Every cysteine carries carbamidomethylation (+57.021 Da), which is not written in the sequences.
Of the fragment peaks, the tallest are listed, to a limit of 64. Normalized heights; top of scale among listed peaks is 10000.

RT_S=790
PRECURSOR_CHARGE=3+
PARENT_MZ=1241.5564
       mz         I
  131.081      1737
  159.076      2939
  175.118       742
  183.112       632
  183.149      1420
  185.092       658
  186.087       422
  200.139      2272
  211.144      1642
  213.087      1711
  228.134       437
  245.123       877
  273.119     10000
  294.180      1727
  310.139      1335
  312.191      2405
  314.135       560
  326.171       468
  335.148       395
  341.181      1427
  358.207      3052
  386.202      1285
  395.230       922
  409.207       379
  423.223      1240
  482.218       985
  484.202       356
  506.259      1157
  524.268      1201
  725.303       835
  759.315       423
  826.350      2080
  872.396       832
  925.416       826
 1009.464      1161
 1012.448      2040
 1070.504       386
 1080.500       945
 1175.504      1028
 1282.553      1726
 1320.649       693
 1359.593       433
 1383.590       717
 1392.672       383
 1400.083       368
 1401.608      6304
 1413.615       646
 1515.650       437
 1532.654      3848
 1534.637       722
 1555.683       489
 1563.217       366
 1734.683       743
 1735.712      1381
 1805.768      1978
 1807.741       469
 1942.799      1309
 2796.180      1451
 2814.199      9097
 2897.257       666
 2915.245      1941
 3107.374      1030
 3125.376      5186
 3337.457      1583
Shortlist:
1. SANIPDPLTPSESTQELHASDMPEYSVTNEFCR	99%
Elemental formula: C157H240N42O59S2; Mass error: -1.0 ppm; Share of listed intensity explained: 80%
Ions assigned: y1 = 175.12, y2 = 335.15, y3 = 482.22, y5 = 725.30, y6 = 826.35, y7 = 925.42, y8 = 1012.45, y9 = 1175.50, y11 = 1401.61, y12 = 1532.65, y16 = 1942.80, y24 = 2814.20, y25 = 2915.25, y27 = 3125.38, y29 = 3337.46, b2 = 159.08, b3 = 273.12, b4 = 386.20, y11-H2O = 1383.59, y24-H2O = 2796.18, y27-H2O = 3107.37, b14-H2O = 1392.67, a2 = 131.08, a3 = 245.12, a4 = 358.21, int. IP-CO = 183.15, int. PS = 185.09, int. AN = 186.09, int. NI-CO = 200.14, int. IP = 211.14, int. PD = 213.09, int. NI = 228.13, int. PLT-H2O = 294.18, int. PDP = 310.14, int. PLT = 312.19, int. PSE = 314.14, int. IPD = 326.17, int. IPDP = 423.22, int. PDPLT = 524.27

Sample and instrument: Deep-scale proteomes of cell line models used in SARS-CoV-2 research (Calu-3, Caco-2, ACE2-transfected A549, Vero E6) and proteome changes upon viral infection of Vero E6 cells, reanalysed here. Proteins were digested with trypsin. MS instrument: Orbitrap Fusion Lumos.